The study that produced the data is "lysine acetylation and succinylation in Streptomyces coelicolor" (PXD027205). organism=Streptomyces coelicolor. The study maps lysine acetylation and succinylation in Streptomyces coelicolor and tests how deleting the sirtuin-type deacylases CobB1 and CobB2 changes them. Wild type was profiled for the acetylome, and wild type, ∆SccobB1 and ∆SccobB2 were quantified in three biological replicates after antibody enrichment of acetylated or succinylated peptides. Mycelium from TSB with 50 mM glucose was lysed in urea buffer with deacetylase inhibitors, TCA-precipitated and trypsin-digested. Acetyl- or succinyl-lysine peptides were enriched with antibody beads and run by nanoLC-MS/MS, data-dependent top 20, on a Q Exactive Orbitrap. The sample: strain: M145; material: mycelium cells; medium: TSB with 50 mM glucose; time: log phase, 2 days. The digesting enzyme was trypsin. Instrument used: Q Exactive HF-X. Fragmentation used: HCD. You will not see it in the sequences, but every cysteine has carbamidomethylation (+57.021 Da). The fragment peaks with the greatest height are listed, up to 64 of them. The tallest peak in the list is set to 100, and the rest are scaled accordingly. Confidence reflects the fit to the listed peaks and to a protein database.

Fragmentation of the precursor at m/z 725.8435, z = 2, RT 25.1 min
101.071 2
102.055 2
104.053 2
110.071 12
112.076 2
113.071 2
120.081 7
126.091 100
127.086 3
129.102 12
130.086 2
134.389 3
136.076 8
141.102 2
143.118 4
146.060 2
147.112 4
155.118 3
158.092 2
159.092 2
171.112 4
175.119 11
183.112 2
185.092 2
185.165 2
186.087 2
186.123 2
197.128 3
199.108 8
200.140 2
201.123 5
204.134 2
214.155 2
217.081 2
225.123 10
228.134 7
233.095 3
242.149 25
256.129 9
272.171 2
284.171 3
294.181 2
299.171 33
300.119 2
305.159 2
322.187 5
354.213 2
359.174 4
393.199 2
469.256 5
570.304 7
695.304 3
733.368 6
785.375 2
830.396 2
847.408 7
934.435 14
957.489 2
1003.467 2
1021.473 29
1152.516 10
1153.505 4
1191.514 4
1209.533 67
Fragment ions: 104.053 is Imm-M, 120.081 is Imm-F, 126.091 is Imm-K(ac)-NH3, 136.076 is Imm-Y, 143.118 is Imm-K(ac), 158.092 is y1-NH3, 175.119 is y1, 200.140 is int. K(ac)G-CO, 214.155 is a2, 225.123 is b2-NH3, 228.134 is int. K(ac)G, 242.149 is b2, 299.171 is b3, 305.159 is y2-NH3, 322.187 is y2, 359.174 is int. K(ac)GM, 469.256 is y3, 570.304 is y4, 733.368 is y5, 847.408 is y6, 934.435 is y7, 1003.467 is y8-H2O, 1021.473 is y8, 1152.516 is y9, 1191.514 is y10-H2O, 1209.533 is y10
Sequence: AK(ac)GMSSNYTFFR
ID confidence: confident
Calculated mass: 1449.6711 Da; Error: +0.9 ppm; Protein match: BldKC, putative ABC transport system integral membrane protein (bldKC, Q93IU1); Protein's organism: Streptomyces coelicolor; Observed mass: 1449.672 Da; Order not fixed by the main ion series: A1-K2